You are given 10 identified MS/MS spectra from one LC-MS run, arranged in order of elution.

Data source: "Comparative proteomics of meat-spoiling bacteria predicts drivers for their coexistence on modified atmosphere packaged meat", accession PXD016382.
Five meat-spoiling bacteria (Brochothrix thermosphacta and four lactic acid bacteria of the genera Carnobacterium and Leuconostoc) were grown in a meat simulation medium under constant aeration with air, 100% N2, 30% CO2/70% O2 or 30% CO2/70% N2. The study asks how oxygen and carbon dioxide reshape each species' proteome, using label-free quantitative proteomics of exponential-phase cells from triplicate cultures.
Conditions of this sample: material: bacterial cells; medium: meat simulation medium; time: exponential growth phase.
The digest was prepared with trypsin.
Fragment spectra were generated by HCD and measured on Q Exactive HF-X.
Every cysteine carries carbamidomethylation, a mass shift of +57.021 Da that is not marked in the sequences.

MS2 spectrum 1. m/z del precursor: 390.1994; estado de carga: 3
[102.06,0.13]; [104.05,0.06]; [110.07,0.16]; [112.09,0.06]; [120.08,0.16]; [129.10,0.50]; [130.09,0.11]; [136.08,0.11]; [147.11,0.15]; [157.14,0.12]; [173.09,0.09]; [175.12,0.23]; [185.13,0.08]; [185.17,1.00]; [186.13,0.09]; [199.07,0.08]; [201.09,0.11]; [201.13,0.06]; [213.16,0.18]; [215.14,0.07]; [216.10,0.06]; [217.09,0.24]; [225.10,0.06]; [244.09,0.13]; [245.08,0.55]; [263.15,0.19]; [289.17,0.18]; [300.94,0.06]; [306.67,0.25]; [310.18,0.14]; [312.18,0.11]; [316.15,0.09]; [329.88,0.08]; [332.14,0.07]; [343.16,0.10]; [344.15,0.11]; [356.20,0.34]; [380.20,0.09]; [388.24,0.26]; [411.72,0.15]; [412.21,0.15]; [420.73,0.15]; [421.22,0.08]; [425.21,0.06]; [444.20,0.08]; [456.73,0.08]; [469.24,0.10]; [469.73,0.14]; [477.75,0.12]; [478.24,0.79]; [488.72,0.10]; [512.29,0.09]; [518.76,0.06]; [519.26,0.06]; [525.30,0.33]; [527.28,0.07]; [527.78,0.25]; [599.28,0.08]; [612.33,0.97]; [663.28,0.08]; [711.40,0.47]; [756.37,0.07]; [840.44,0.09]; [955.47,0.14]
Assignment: GKNPM(+15.99)SLDYK (prob. 0.90)
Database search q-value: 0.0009
Source protein: Pyruvate:ferredoxin (Flavodoxin) oxidoreductase (nifJ, A0AAW9JV02)
Measured neutral mass: 1167.576 Da
Peak assignments:
104.05	imm. M
129.10	y1-H2O
130.09	y1-NH3
136.08	imm. Y
147.11	y1
186.13	b2
310.18	y2
316.15	b6++
380.20	b4-NH3
425.21	y3
Probably mixed in: IVNEVSHVNR (3+, m/z 389.55): y1 175.12, b2 213.16, y2 289.17, y3 388.24, y4 525.30, y5 612.33, y6 711.40, y7 840.44

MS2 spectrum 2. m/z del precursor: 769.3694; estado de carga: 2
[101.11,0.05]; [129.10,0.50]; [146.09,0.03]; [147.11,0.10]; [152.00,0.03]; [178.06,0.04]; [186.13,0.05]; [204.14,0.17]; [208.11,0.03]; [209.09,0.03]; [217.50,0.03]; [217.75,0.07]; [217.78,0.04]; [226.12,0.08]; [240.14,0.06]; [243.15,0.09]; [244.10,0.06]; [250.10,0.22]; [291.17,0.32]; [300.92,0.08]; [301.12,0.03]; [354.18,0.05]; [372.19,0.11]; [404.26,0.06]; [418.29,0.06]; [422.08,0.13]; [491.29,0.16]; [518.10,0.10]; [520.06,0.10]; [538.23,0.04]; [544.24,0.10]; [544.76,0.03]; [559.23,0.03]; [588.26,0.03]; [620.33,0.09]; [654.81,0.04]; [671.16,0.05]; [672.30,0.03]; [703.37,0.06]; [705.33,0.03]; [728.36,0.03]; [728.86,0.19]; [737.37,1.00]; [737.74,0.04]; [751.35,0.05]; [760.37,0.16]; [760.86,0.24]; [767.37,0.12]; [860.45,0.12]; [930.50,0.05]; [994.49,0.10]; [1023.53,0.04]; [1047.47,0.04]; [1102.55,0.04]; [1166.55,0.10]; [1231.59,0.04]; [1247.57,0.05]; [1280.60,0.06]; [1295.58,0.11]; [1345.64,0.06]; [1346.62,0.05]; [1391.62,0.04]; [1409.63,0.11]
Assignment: KNEGDQVM(+15.99)ESLSGK (prob. 0.99)
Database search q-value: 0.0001
Source protein: GMP synthase [glutamine-hydrolyzing] (guaA, A0AAW9K3B7)
Measured neutral mass: 1536.724 Da
Peak assignments:
101.11	a1
129.10	y1-H2O
147.11	y1
186.13	y2-H2O
204.14	y2
226.12	b2-NH3
243.15	b2
291.17	y3
354.18	b3-H2O
372.19	b3
404.26	y4
491.29	y5
544.24	b5
559.23	b10-NH3++
620.33	y6
672.30	b6
703.37	y7-CH4SO
705.33	y13++
737.37	precursor-CH4SO++
760.37	precursor-H2O++
760.86	precursor-NH3++
767.37	y7
930.50	y9-CH4SO
994.49	y9
1047.47	b9
1102.55	y11-CH4SO
1166.55	y11
1231.59	y12-CH4SO
1247.57	b11
1295.58	y12
1345.64	y13-CH4SO
1391.62	b13
1409.63	y13

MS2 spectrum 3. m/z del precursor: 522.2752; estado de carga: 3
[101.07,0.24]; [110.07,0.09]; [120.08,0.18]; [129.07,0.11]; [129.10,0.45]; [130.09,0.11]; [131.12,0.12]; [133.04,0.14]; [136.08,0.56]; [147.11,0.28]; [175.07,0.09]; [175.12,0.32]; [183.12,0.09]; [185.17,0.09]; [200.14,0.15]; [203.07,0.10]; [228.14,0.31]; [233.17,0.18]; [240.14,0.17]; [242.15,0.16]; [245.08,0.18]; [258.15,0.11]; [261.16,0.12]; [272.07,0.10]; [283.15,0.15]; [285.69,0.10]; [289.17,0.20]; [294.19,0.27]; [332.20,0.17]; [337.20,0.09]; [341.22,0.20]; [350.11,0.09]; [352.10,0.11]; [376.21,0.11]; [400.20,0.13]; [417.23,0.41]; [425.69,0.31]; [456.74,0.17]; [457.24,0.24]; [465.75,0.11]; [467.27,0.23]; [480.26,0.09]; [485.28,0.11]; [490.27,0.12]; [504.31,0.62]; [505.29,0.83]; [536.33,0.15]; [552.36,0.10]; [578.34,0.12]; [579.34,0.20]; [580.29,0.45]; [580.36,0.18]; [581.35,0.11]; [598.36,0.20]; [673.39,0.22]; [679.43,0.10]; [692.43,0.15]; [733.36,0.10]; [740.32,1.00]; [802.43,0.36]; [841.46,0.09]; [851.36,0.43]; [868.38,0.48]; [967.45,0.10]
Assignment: EKNLLVQCYQNR (prob. 0.99)
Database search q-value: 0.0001
Source protein: Gfo/Idh/MocA family oxidoreductase (RAK27_04120, A0AAW9JN43)
Measured neutral mass: 1563.804 Da
Peak assignments:
101.07	imm. Q
133.04	imm. C(cam)
136.08	imm. Y
175.12	y1
240.14	b2-H2O
258.15	b2
289.17	y2
341.22	int NLL
400.20	y3-NH3
417.23	y3
467.27	b4-H2O
485.28	b4
580.29	y4
598.36	b5
679.43	b6-H2O
740.32	y5
851.36	y6-NH3
868.38	y6
967.45	y7

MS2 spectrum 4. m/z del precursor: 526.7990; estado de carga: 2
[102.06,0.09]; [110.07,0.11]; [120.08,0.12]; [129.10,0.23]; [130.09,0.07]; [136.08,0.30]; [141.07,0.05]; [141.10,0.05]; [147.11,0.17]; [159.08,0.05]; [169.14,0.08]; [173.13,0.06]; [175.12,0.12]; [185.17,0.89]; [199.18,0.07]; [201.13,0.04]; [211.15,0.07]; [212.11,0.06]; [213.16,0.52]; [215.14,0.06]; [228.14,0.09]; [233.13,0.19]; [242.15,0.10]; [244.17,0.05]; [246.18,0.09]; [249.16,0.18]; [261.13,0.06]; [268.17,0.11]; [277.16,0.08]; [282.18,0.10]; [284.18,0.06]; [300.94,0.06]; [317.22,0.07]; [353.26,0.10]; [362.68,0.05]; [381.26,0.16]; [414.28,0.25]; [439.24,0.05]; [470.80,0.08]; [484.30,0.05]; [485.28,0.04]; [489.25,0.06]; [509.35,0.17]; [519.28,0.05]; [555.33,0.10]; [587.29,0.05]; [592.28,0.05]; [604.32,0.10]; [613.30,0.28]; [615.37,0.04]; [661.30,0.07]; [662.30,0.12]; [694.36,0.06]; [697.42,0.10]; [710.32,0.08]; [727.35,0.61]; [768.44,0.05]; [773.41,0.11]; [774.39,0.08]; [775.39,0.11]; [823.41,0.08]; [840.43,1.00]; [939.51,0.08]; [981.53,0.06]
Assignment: LVINSSTYR (prob. 0.99)
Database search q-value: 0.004
Source protein: DUF3781 domain-containing protein (RAK27_02440, A0AAW9JM89)
Measured neutral mass: 1051.583 Da
Peak assignments:
136.08	imm. Y
175.12	y1
185.17	a2
213.16	b2
228.14	int IN
439.24	y3
613.30	y5
710.32	y6-NH3
727.35	y6
823.41	y7-NH3
840.43	y7
939.51	y8

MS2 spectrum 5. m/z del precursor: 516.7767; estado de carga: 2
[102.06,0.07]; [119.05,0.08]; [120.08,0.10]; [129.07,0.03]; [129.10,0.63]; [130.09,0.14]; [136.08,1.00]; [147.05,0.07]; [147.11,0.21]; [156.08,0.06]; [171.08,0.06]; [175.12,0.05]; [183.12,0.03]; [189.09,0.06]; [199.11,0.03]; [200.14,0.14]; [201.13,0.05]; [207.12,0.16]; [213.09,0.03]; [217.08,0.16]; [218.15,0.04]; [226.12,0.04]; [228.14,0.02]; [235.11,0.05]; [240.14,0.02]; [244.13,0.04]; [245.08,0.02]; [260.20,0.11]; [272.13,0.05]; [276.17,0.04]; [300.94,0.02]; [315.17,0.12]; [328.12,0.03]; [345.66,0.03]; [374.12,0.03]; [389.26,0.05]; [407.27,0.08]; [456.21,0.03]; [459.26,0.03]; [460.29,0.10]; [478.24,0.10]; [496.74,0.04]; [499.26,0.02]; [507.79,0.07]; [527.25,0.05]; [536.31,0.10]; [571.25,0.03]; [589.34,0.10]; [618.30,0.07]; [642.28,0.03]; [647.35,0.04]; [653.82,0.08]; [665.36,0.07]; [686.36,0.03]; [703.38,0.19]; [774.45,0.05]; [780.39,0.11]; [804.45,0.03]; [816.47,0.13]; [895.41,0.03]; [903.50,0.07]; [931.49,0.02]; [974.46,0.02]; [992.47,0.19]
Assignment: TDLNEALTR (prob. 0.99)
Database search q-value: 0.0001
Measured neutral mass: 1031.539 Da
Peak assignments:
102.06	imm. E
175.12	y1
189.09	a2
217.08	b2
276.17	y2
389.26	y3
460.29	y4
589.34	y5
686.36	y6-NH3
703.38	y6
816.47	y7
931.49	y8

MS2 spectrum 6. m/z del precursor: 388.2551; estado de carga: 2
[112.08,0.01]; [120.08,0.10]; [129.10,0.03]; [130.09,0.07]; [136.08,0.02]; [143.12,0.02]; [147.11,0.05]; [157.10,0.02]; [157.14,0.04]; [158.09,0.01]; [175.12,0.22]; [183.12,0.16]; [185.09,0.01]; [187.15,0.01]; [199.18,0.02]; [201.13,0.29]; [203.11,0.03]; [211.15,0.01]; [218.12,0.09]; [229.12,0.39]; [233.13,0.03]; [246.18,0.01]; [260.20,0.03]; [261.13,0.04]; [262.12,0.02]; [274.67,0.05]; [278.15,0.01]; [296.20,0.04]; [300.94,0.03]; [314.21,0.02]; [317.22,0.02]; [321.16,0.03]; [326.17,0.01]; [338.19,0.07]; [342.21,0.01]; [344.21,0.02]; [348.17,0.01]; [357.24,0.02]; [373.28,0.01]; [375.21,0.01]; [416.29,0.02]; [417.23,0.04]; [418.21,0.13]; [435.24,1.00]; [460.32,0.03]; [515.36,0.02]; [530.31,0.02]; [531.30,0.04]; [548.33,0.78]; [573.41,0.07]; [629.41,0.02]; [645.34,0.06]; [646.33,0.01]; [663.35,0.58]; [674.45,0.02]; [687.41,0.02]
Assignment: TTLSILK (prob. 0.90)
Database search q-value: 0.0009
Source protein: ATP-binding cassette domain-containing protein (RAK27_09625, A0AAW9JTT1)
Measured neutral mass: 774.496 Da
Peak assignments:
129.10	y1-H2O
130.09	y1-NH3
147.11	y1
185.09	b2-H2O
203.11	b2
260.20	y2
373.28	y3
460.32	y4
573.41	y5
674.45	y6

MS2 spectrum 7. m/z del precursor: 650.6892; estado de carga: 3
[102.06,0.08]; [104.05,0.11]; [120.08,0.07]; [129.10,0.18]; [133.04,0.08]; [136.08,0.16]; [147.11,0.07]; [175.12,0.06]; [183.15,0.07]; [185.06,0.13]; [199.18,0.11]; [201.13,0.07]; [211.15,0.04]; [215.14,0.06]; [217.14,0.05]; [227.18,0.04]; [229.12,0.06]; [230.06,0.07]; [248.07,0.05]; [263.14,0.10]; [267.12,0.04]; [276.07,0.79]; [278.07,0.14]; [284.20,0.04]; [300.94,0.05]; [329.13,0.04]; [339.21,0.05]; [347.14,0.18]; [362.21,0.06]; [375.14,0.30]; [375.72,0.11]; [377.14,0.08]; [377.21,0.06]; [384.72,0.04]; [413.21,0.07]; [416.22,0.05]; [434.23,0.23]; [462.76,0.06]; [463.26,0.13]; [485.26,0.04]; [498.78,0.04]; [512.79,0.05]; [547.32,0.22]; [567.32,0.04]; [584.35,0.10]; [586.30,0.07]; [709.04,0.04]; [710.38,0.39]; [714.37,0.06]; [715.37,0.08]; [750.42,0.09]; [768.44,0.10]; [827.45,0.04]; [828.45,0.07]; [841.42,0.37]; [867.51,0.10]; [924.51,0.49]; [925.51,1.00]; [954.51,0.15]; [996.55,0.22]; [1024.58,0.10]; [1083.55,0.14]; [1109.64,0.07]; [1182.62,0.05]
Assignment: LKEVNPSVEIMYIGTEK (prob. 0.99)
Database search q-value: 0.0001
Source protein: UDP-N-acetylglucosamine--N-acetylmuramyl-(pentapeptide) pyrophosphoryl-undecaprenol N-acetylglucosamine transferase (murG, A0AAW9K8L1)
Measured neutral mass: 1949.046 Da
Peak assignments:
102.06	imm. E
104.05	imm. M
129.10	y1-H2O
136.08	imm. Y
147.11	y1
375.72	b7-H2O++
377.21	y3
384.72	b7++
413.21	int PSVE
416.22	y4-H2O
434.23	y4
498.78	b9++
547.32	y5
567.32	b5-NH3
584.35	b5
710.38	y6
750.42	b7-H2O
768.44	b7
841.42	y7
867.51	b8
954.51	y8
996.55	b9
1083.55	y9
1109.64	b10
1182.62	y10
Probably mixed in: CDVPLQTYFR (2+, m/z 649.82): y1 175.12, b2 276.07, b3 375.14, y3 485.26, y4 586.30, y5 714.37, y6 827.45, y7 924.51

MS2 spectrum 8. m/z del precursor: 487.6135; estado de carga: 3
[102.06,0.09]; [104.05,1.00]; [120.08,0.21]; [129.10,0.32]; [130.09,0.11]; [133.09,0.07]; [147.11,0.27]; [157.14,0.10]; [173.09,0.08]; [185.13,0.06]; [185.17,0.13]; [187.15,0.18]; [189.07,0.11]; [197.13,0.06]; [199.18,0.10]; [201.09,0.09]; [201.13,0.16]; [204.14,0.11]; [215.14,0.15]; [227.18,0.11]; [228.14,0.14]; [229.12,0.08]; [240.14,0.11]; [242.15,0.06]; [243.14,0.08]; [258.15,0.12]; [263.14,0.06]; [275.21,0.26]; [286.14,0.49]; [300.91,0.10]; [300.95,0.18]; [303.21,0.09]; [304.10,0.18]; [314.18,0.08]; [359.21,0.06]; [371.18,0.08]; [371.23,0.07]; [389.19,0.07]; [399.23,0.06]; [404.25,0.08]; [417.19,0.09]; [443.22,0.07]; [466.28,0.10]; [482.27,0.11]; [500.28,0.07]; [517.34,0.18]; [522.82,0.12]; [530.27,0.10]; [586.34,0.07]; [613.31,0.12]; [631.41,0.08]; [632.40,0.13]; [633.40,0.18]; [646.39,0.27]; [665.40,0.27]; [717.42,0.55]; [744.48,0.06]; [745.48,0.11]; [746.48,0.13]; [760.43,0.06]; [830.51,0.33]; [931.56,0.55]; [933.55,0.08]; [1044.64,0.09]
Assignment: MGDLLTLAELEKK (prob. 0.99)
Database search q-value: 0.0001
Source protein: Transcription termination factor Rho (rho, A0AAW9JQD7)
Measured neutral mass: 1459.819 Da
Peak assignments:
102.06	imm. E
104.05	imm. M
129.10	y1-H2O
130.09	y1-NH3
147.11	y1
173.09	int AE-CO
187.15	int LT-CO
189.07	b2
197.13	int LT-H2O
199.18	int LL-CO
201.09	int AE
201.13	int DL-CO
215.14	int LT
227.18	int LL
229.12	int DL
240.14	int EK-H2O
243.14	int EL
258.15	int EK
275.21	y2
286.14	int GDL
304.10	b3
314.18	int LAE
359.21	y6++
371.23	int LEK
399.23	int GDLL
404.25	y3
417.19	b4
443.22	int AELE
466.28	y8++
517.34	y4
522.82	y9++
530.27	b5
613.31	b6-H2O
646.39	y5
665.40	y12++
717.42	y6
830.51	y7
931.56	y8
1044.64	y9

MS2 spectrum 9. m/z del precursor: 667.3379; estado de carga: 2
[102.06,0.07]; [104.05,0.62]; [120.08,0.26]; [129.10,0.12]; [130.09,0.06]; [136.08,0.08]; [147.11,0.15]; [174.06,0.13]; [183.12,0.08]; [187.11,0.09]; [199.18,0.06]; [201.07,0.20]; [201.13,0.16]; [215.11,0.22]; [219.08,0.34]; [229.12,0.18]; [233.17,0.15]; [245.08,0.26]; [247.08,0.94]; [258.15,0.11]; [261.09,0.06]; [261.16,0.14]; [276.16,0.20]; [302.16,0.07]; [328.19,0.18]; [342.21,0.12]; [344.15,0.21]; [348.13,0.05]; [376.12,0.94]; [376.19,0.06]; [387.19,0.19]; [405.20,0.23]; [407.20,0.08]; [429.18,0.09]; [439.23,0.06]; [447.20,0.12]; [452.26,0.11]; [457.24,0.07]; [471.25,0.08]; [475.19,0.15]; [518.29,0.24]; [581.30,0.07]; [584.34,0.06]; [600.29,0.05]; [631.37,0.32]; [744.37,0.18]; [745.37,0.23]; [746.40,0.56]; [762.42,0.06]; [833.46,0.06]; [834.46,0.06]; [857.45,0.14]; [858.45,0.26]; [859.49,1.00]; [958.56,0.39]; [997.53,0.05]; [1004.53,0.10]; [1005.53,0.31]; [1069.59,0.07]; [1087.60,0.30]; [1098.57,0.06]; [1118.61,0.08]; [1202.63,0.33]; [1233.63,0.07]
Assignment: MDEVLDLLEEK (prob. 0.99)
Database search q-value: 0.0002
Source protein: Arginine--tRNA ligase (argS, A0AAW9K761)
Measured neutral mass: 1332.661 Da
Peak assignments:
102.06	imm. E
104.05	imm. M
129.10	y1-H2O
130.09	y1-NH3
147.11	y1
201.13	int EV-CO
219.08	a2
229.12	int EV
245.08	int DE
247.08	b2
258.15	y2-H2O
276.16	y2
342.21	int EVL
344.15	int DEV
348.13	a3
376.12	b3
387.19	y3-H2O
405.20	y3
447.20	a4
457.24	int DEVL
475.19	b4
518.29	y4
631.37	y5
746.40	y6
859.49	y7
958.56	y8
1069.59	y9-H2O
1087.60	y9
1202.63	y10
Probably mixed in: VDIFLYESFAK (2+, m/z 666.36): b2 215.11, b3 328.19, y4 452.26, y5 581.30, y6 744.37, y7 857.45, y8 1004.53

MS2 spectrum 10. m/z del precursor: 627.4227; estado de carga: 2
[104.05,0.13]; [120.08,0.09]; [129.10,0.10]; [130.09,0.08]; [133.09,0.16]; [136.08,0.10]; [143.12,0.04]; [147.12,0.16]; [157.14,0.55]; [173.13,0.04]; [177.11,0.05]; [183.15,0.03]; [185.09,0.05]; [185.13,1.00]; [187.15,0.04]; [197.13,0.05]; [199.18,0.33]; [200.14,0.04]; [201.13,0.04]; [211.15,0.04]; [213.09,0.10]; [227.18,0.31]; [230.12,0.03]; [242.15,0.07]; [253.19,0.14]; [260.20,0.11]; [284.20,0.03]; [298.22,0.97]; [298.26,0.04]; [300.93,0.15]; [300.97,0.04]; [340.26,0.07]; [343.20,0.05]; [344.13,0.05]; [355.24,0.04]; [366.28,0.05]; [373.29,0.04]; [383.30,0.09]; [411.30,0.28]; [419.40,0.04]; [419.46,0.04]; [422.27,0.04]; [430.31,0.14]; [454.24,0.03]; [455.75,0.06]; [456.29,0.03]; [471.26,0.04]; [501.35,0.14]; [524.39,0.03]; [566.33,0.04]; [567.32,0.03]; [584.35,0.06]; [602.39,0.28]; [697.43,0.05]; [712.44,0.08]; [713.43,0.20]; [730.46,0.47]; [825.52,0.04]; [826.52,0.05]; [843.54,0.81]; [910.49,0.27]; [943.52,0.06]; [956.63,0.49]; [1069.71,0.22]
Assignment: ALLLLQTAGLIK (prob. 0.99)
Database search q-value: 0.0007
Measured neutral mass: 1252.831 Da
Peak assignments:
129.10	y1-H2O
130.09	y1-NH3
147.12	y1
157.14	a2
185.13	b2
199.18	int LL-CO
227.18	int LL
230.12	int QT
242.15	int LQ
260.20	y2
284.20	int GLI
298.22	b3
340.26	int LLL
343.20	int LQT
355.24	int LLQ
373.29	y3
383.30	a4
411.30	b4
422.27	y8++
430.31	y4
501.35	y5
524.39	b5
602.39	y6
712.44	y7-H2O
713.43	y7-NH3
730.46	y7
825.52	y8-H2O
826.52	y8-NH3
843.54	y8
956.63	y9
1069.71	y10